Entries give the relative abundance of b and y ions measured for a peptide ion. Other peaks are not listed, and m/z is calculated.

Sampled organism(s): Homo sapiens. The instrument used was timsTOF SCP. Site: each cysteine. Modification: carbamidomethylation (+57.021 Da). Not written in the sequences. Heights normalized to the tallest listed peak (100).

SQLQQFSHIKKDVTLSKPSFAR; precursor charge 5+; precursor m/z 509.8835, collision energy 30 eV
216.098	34	b2
246.156	35	y2
289.158	76	y5^2
329.182	48	b3
353.206	26	y6^2
393.224	19	y3
396.722	30	y7^2
453.264	48	y8^2
478.733	44	b8^2
480.257	60	y4
503.788	42	y9^2
553.322	26	y10^2
577.309	100	y5
610.835	38	y11^2
674.883	31	y12^2
705.404	20	y6
738.930	31	y13^2
792.436	53	y7
907.518	5	y16^2

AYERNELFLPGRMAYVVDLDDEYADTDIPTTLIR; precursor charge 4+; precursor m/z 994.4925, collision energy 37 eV
235.108	8	b2
288.203	34	y2
350.721	33	y6^2
401.287	36	y3
407.263	31	y7^2
502.335	21	y4
512.248	21	b8^2
515.301	27	y9^2
568.790	20	b9^2
603.382	11	y5
608.333	42	y11^2
617.317	27	b10^2
634.294	25	b5
689.864	23	y12^2
700.435	100	y6
763.337	20	b6
813.519	23	y7
824.917	12	b14^2
876.421	4	b7
906.448	12	b15^2
928.546	23	y8
955.983	32	b16^2
983.468	20	y17^2
1005.517	19	b17^2
1023.489	21	b8
1029.594	20	y9
1063.030	28	b18^2
1119.572	20	b19^2
1136.573	18	b9
1144.621	4	y10
1177.086	20	b20^2
1215.658	15	y11
1234.599	20	b21^2
1378.721	8	y12

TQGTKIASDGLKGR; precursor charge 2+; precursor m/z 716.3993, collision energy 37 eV
287.135	67	b3
360.235	100	y3
473.319	68	y4
516.278	61	b5
530.341	80	y5
629.362	43	b6
645.368	55	y6
732.400	24	y7
803.437	99	y8
902.458	26	b9
916.521	36	y9
1044.616	39	y10
1145.664	29	y11

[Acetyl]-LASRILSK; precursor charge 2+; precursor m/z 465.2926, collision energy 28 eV
234.145	48	y2
347.229	43	y3
460.313	21	y4
470.272	60	b4
583.356	100	b5
696.440	31	b6
703.446	8	y6
783.472	21	b7

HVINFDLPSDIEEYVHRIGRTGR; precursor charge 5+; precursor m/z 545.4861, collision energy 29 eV
350.219	42	b3
526.315	81	y9^2
546.311	59	y5
607.847	84	y10^2
611.330	100	b5
659.395	76	y6
726.357	73	b6
850.945	68	y14^2

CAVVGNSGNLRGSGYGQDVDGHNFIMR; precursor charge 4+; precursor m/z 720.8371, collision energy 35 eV
306.159	71	y2
331.143	64	b3
409.211	51	y6^2
430.212	100	b4
437.721	76	y7^2
544.769	94	y9^2
566.312	94	y4
680.355	61	y5
817.414	64	y6
874.435	76	y7
876.892	60	y16^2
989.462	37	y8

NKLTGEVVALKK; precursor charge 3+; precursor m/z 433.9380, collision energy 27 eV
243.145	30	b2
275.208	100	y2
279.702	40	y5^2
322.174	29	b6^2
356.229	27	b3
388.292	33	y3
422.269	12	y8^2
457.277	46	b4
459.329	63	y4
472.792	28	y9^2
514.298	12	b5
558.397	27	y5
643.341	18	b6
657.466	43	y6
742.409	25	b7
786.508	24	y7
841.478	24	b8
944.578	20	y9

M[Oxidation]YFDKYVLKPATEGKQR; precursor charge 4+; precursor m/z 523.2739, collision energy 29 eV
244.651	56	y4^2
303.178	47	y2
311.106	62	b2
359.696	76	y6^2
395.214	93	y7^2
431.272	80	y3
443.741	78	y8^2
458.174	50	b3
488.294	36	y4
507.788	81	y9^2
564.330	83	y10^2
573.201	73	b4
613.864	57	y11^2
617.337	49	y5
695.396	73	y12^2
701.296	10	b5
718.384	61	y6
759.444	27	y13^2
789.421	48	y7
864.360	47	b6
886.474	100	y8
890.491	12	y15^2
958.485	39	b16^2
963.428	10	b7
1014.569	67	y9